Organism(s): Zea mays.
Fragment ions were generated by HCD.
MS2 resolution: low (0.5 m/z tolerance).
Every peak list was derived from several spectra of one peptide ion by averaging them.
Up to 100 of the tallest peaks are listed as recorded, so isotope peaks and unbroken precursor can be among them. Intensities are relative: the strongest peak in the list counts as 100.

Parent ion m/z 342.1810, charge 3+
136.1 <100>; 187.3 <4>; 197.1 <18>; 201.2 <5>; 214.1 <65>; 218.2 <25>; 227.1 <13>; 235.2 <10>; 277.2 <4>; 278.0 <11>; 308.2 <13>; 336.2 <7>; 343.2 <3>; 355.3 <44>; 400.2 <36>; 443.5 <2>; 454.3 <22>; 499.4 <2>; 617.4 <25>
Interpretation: FM(+15.99)IYVHAK
ID confidence: near certain
Modified residues: oxidation on M2
Labelled peaks:
mz,ion
136.1,immonium Y
355.3,y(3)
617.4,y(5)
218.2,y(2)
454.3,y(4)
201.2,y(2)-NH3